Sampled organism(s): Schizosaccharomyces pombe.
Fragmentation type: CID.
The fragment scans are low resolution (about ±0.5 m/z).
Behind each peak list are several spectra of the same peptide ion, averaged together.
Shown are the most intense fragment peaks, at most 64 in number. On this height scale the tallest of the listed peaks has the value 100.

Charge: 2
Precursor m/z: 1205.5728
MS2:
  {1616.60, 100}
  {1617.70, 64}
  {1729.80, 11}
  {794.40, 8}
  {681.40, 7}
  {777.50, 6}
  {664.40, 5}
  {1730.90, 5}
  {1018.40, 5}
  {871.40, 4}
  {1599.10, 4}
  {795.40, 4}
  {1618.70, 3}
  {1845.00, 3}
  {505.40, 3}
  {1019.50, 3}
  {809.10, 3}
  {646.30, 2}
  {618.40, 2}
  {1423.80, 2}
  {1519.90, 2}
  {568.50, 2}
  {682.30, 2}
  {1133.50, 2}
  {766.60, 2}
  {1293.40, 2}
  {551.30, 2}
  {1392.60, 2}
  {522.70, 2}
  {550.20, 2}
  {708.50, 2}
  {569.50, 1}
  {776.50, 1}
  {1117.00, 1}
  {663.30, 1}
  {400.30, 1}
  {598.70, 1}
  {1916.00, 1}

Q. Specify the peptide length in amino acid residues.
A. 21 residues.

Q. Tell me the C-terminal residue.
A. The residue is arginine (R).

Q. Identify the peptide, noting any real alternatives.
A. IPVNAADIPPEC(+57.02)DFYFGSEIR - 99%

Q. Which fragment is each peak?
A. 663.30 (b7-H2O), 664.40 (b7-NH3), 681.40 (b7), 682.30 (b7 M+1), 776.50 (b8-H2O), 777.50 (b8-NH3), 794.40 (b8), 795.40 (b8 M+1), 809.10 (y13++), 871.40 (y7), 1018.40 (y8), 1019.50 (y8 M+1), 1133.50 (y9), 1392.60 (b13), 1616.60 (y13), 1617.70 (y13 M+1), 1729.80 (y14), 1730.90 (y14 M+1), 1845.00 (y15)

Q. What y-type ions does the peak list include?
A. y7, y8, y9, y13, y14 and y15.

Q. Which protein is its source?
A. Siroheme biosynthesis protein met8 (met8, O14172), residues 111 to 131.